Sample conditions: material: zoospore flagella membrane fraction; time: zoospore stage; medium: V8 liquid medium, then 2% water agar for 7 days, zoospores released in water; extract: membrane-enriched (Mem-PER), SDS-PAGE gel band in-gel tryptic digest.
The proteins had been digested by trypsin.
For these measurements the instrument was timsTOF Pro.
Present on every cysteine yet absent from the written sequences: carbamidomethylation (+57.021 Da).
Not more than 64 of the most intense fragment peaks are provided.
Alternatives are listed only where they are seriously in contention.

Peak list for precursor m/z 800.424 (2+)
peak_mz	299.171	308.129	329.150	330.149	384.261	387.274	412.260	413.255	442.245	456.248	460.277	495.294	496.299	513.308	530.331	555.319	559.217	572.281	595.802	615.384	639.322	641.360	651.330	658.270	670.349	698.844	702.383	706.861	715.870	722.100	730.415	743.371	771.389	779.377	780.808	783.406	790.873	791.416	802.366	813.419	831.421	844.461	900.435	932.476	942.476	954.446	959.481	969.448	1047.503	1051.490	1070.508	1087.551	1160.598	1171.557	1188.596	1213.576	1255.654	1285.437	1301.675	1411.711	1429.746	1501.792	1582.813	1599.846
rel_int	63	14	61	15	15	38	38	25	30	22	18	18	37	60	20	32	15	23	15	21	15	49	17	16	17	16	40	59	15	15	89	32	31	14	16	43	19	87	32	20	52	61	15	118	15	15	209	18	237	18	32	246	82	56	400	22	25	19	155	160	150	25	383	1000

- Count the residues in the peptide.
  It contains 14 residues.

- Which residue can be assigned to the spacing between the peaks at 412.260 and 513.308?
  For a gap of 101.048, the match is threonine (T), with residue mass 101.048.

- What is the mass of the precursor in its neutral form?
  Evaluating 2 × (m/z − 1.00728) gives 1598.833 Da.

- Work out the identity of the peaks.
  387.274 -> y3 +VIR | 615.384 -> y5 +DL | 730.415 -> y6 +D | 844.461 -> y7 +N | 959.481 -> y8 +D | 1087.551 -> y9 +Q | 1188.596 -> y10 +T | 1301.675 -> y11 +L | 651.330 -> y11++ | 1429.746 -> y12 +Q | 299.171 -> b3 +VAQ | 412.260 -> b4 +L | 513.308 -> b5 +T | 641.360 -> b6 +Q | 1213.576 -> b11 | 942.476 -> y8-NH3 | 1070.508 -> y9-NH3 | 1171.557 -> y10-NH3 | 1411.711 -> y12-H2O | 706.861 -> y12-NH3++ | 495.294 -> b5-H2O | 384.261 -> a4 | 791.416 -> precursor-H2O++ | 1599.846 -> precursor

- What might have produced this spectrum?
  VAQLTQDNDDLVIR (confidence 99%)
Further peaks fit a co-eluting peptide: VNDLLDTEGNAALEK, charge 2, m/z 801.41; its peaks: 329.150 -> b3 | 460.277 -> y4 | 555.319 -> b5 | 670.349 -> b6 | 702.383 -> y7 | 771.389 -> b7 | 831.421 -> y8 | 900.435 -> b8 | 932.476 -> y9 | 1047.503 -> y10